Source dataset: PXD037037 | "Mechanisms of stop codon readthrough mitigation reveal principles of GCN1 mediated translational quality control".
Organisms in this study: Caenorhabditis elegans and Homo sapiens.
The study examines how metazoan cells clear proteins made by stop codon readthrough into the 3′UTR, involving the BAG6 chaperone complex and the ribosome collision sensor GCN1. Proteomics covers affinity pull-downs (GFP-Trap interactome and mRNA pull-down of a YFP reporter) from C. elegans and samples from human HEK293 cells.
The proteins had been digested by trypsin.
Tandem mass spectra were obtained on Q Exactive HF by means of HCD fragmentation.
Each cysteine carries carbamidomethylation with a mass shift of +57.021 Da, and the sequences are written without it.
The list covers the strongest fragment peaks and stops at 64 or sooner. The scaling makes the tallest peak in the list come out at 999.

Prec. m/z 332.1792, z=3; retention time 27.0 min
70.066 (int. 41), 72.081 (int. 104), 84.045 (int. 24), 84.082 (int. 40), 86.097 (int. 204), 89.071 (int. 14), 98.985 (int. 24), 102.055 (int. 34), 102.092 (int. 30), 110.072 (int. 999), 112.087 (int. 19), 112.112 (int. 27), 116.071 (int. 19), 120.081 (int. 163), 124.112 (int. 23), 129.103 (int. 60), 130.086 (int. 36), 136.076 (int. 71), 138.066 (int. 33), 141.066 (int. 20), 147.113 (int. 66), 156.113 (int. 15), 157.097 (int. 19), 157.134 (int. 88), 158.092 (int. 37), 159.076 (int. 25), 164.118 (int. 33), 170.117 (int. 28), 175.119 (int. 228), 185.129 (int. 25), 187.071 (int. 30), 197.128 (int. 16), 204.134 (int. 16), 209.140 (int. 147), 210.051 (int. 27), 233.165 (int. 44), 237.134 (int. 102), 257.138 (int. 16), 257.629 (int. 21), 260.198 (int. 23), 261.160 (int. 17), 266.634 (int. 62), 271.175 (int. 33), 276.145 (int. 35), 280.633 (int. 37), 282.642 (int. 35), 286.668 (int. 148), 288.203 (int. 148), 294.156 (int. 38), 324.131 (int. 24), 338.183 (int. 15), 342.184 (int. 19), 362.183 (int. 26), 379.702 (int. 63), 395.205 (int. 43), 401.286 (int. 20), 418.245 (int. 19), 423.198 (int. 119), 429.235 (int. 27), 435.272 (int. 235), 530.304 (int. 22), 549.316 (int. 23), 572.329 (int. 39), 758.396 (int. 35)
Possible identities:
- HVGEHFIR	99%
Precursor error: +1.3 ppm
Matched intensity: 78%
Source protein: Eukaryotic translation initiation factor 3 subunit L (eif-3.L, Q95QW0)
Position in protein: 510-517
Organism: Caenorhabditis elegans
Order taken from the database: none
Ion assignments:
mz,ion
72.08,immonium V
84.05,immonium E-H2O
86.10,immonium L/I
102.06,immonium E
110.07,immonium H
112.09,immonium R-NH3
120.08,immonium F
129.10,internal-VG-CO
157.10,internal-VG
158.09,y(1)-NH3
159.08,internal-GE-CO
175.12,y(1)
187.07,internal-GE
209.14,a(2)
233.17,internal-FI-CO
237.13,b(2)
261.16,internal-FI
271.18,y(2)-NH3
276.15,b(3)-H2O
280.63,b(5)^2
286.67,y(4)^2
288.20,y(2)
294.16,b(3)
324.13,internal-GEH
342.18,y(5)-H2O^2
379.70,y(6)^2
395.21,a(4)
418.25,y(3)-NH3
423.20,b(4)
429.24,y(7)^2
435.27,y(3)
572.33,y(4)
758.40,y(6)